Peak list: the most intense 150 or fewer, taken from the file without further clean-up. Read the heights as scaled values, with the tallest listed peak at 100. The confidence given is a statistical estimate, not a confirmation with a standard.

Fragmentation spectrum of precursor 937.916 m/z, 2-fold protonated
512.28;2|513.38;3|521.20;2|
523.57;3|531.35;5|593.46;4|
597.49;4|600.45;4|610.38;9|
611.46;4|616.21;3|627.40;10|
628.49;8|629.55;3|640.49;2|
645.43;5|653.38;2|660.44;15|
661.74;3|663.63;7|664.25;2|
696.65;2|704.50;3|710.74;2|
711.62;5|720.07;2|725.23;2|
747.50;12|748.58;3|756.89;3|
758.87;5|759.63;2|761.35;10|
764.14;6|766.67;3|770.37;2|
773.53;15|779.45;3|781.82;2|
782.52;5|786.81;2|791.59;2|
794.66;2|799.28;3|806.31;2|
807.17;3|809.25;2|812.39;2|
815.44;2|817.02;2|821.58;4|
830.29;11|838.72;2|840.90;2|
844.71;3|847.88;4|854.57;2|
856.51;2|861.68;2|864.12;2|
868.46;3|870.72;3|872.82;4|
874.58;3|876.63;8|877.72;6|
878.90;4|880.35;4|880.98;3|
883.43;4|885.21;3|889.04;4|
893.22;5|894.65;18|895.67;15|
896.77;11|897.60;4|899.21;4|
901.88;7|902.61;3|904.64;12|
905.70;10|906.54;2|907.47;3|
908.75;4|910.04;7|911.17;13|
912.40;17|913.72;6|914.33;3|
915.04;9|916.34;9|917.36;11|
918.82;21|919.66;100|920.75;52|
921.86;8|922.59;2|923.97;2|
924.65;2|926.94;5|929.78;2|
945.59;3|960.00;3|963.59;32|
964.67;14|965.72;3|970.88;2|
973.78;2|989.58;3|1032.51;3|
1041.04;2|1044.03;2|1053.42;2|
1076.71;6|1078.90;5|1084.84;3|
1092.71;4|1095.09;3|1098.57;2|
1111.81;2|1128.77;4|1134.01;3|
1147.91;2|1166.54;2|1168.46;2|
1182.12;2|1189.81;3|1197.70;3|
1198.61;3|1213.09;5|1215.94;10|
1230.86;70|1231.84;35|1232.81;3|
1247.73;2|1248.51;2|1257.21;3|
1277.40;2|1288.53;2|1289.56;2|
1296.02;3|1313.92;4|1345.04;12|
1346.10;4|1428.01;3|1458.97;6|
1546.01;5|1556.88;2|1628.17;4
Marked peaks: 1230.86 y12; 1231.84 y12 M+1; 963.59 y9; 894.65 b9-H2O; 912.40 b9; 660.44 y6; 964.67 y9 M+1; 747.50 y7; 1345.04 y13; 830.29 y16++; 627.40 b6-H2O; 876.63 y8; 1076.71 y10; 877.72 y8 M+1; 645.43 b6; 531.35 b5; 782.52 b8-NH3; 1346.10 y13 M+1; 513.38 b5-H2O; 748.58 y7 M+1; 1198.61 b12-NH3; 1197.70 b12-H2O; 945.59 y9-H2O; 1556.88 b15
Proposed peptides:
* ESAENNPGLSESPDEATK (99%)
Chemical formula: C75H119N21O35
Explained intensity: 32%
Backbone bonds with an ion: 9 of 17
Order taken from the database: E1-S2, A3-N5, P7-G8, P13-E15, A16-K18

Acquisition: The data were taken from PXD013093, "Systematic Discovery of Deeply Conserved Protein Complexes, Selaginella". The sample under study is from Selaginella moellendorffii. Proteolysis: trypsin. Instrument for these spectra: Orbitrap Fusion Lumos. Fragment m/z values are accurate only to about 0.5.